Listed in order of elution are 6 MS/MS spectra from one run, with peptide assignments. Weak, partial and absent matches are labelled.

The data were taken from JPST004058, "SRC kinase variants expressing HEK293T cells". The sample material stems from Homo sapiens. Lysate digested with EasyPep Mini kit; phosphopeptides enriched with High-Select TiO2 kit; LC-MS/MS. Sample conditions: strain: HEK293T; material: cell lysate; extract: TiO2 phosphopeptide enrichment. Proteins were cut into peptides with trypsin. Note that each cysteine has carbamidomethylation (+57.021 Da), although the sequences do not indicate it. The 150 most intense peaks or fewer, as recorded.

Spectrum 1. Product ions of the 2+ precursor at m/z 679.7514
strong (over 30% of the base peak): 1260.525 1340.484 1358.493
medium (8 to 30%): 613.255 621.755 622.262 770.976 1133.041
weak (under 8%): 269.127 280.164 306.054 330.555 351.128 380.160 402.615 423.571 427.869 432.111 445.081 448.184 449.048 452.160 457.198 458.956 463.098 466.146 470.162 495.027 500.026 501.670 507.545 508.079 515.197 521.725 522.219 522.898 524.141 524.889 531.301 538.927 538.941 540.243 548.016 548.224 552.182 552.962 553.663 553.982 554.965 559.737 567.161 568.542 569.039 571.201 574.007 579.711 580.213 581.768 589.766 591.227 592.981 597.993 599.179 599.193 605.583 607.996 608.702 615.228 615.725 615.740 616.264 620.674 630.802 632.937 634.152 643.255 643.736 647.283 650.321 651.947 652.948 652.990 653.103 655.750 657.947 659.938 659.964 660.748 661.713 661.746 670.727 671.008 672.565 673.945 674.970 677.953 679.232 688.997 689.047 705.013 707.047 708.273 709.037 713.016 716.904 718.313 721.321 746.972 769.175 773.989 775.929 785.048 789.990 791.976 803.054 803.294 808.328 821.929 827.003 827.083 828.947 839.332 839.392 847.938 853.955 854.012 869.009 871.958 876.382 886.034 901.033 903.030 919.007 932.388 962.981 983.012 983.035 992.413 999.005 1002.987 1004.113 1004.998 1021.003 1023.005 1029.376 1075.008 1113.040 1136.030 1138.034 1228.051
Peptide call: EAEGSS(ph)AEY(ph)KK [possible, 60%]; EAEGS(ph)SAEY(ph)KK [unlikely, 30%]
Same sequence; the site is what is uncertain.
Precursor neutral mass: 1357.488 Da
Matched peaks (best match):
ion	m/z
p+	1358.493
y8++	515.197
y9++	579.711
y9++ M+1	580.213
y5+	718.313
y9-NH3++	571.201
y10++	615.228
y8+	1029.376
y4+	647.283

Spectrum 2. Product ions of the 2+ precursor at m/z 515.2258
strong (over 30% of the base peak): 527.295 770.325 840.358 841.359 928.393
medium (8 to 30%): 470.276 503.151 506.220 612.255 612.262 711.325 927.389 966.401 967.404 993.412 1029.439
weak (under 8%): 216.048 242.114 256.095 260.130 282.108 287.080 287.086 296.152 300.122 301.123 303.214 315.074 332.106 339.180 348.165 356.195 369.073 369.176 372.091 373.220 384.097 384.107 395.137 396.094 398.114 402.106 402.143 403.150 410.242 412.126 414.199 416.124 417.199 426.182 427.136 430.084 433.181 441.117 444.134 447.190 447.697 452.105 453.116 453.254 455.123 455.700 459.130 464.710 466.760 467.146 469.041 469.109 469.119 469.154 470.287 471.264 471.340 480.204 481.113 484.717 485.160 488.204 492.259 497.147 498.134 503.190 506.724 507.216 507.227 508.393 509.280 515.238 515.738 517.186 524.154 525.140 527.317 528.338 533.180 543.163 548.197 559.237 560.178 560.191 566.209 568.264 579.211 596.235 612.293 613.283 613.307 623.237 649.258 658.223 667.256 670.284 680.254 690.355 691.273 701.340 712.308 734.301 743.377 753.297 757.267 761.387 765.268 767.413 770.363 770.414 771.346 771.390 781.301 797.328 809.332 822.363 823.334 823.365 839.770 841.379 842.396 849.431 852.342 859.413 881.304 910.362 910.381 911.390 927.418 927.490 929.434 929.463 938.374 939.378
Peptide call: TSAY(ph)GPPTR [confident, 99%]
Calculated monoisotopic mass: 1028.4328 Da | Cleavages seen: 5 of 8 | Precursor neutral mass: 1028.437 Da
Matched peaks:
ion	m/z
y6+	770.325
y5+	527.295
y8+	928.393
y4+	470.276
p+	1029.439
p-H2O++	506.220
b4+	503.151
y3+	373.220
b5+	560.178
int(SAY(ph))	402.106
int(SAY(ph)G)	459.130
p-H2O++ M+1	506.724
y5-H2O+	509.280
y8-H2O+	910.381
p-H2O++ M+2	507.227
y8-H2O++	455.700
int(SAY(ph)-H2O)	384.097
y3-NH3+	356.195
int(Y(ph)GP)	398.114
y6-NH3+	753.297
b3-H2O+	242.114

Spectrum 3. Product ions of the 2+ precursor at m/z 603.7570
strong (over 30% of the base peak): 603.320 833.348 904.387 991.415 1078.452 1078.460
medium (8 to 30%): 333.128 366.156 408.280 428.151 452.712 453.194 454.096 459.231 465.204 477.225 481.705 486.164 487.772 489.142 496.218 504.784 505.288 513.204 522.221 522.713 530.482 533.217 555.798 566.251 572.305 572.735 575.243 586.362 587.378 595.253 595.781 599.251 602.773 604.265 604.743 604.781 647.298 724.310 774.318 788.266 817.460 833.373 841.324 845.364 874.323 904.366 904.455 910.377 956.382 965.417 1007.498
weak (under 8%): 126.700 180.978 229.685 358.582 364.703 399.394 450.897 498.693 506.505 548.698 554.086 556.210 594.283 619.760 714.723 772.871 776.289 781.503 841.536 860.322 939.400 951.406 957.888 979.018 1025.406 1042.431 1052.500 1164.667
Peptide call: GASSAY(ph)LENSK [probable, 95%]
Calculated monoisotopic mass: 1205.4965 Da | Cleavages seen: 6 of 10 | Precursor neutral mass: 1205.499 Da
Matched peaks:
ion	m/z
y6+	833.348
y8+	991.415
y7+	904.387
y9+	1078.452
y8++	496.218
y10++	575.243
y10-H2O++	566.251
y5-H2O+	572.305
y4+	477.225
p-NH3++	595.253
int(Y(ph)LE)	486.164
b8-H2O+	841.324
int(SSAY(ph))	489.142

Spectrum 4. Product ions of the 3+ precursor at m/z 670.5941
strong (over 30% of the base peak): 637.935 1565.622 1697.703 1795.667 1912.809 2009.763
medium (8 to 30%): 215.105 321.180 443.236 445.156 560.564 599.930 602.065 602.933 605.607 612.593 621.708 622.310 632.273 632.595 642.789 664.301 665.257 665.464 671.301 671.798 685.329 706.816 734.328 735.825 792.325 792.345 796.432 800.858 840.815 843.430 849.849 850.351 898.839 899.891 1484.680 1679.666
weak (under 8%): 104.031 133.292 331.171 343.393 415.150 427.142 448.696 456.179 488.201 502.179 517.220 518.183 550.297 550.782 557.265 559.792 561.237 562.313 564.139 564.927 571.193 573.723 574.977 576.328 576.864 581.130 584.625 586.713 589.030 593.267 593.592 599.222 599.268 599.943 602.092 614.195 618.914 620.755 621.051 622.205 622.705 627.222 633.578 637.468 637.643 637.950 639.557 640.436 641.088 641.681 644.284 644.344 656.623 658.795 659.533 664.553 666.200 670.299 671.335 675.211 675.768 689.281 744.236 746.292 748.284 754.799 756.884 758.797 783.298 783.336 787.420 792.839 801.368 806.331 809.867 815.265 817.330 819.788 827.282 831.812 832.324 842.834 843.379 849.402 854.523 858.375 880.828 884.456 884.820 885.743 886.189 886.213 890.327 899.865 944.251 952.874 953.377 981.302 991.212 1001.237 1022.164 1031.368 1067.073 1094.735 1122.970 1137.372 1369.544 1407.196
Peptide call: DVDDGS(ph)GS(ph)PHSPHQLSSK [possible, 55%]; DVDDGS(ph)GSPHS(ph)PHQLSSK [possible, 40%]
Same sequence; the site is what is uncertain.
Precursor neutral mass: 2008.760 Da
Matched peaks (best match):
ion	m/z
y16+	1795.667
y16-H3PO4+	1697.703
p+	2009.763
p-H3PO4+++	637.935
y14+	1565.622
y11++	642.789
y7+	796.432
b4+	445.156
y12-H3PO4++	622.310
y3+	321.180
y14-H3PO4++	734.328
y15++	840.815
b2+	215.105
b4-H2O+	427.142
y13-NH3++	746.292
y13++	754.799
y15-NH3++	832.324
y10-NH3++	550.782
y5+	562.313
y14++	783.298
y15-H2O++	831.812
b5+	502.179
b6-H3PO4+	571.193

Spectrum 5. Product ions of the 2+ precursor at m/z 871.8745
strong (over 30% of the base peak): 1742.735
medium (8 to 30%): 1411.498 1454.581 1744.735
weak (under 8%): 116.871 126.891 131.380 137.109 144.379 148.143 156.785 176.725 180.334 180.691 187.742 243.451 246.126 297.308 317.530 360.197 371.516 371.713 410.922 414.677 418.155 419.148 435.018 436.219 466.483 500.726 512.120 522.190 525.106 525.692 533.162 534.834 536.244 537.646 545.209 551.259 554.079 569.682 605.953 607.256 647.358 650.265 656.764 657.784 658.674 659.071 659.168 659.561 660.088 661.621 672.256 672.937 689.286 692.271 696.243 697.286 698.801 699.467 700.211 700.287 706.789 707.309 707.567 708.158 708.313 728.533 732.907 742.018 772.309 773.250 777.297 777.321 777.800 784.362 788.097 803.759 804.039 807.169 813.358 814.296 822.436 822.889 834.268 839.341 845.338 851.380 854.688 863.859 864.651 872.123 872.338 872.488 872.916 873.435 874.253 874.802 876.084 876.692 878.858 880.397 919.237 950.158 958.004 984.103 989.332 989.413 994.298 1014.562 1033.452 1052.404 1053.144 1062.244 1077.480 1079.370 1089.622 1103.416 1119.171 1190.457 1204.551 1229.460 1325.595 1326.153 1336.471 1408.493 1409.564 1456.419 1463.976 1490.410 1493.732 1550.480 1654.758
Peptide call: SLS(ph)PGGAALGYRDY(ph)R [possible, 50%]; S(ph)LSPGGAALGYRDY(ph)R [unlikely, 35%]; something else [unlikely, 15%]
Same sequence; the site is what is uncertain.
Precursor neutral mass: 1741.734 Da
Matched peaks (best match):
ion	m/z
y2+	418.155
b7+	650.265
b13+	1325.595
y4-NH3+	672.256
p-H3PO4++	822.889
y4+	689.286

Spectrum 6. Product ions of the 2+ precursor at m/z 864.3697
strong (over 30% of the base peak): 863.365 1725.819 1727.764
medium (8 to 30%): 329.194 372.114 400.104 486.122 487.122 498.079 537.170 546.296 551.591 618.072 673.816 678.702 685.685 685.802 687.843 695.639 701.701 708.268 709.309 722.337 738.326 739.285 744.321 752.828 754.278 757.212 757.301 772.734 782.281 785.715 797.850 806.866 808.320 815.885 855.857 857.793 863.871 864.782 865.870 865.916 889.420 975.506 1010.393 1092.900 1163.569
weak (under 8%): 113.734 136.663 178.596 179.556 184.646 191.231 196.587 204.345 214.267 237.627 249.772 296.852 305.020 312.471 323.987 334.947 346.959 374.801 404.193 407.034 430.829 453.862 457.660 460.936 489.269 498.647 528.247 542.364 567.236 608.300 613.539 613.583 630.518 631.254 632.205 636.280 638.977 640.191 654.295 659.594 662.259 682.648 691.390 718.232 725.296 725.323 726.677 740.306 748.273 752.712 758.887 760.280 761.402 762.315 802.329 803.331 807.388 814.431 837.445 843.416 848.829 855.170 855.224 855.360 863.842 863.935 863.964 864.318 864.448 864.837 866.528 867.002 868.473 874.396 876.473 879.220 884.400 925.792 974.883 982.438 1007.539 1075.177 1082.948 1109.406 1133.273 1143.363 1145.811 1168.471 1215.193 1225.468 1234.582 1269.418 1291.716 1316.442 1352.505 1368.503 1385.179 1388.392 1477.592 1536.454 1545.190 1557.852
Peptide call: LFVENDS(ph)PSDGGTPGR [possible, 60%]; LFVENDSPSDGGT(ph)PGR [unlikely, 25%]; something else [unlikely, 15%]
Same sequence; the site is what is uncertain.
Precursor neutral mass: 1726.725 Da
Matched peaks (best match):
ion	m/z
y10+	1010.393
y3+	329.194
p-NH3++	855.857
b4+	489.269
y13+	1368.503
y14-H2O++	725.296
b8-H3PO4+	884.400
p-H2O++	855.360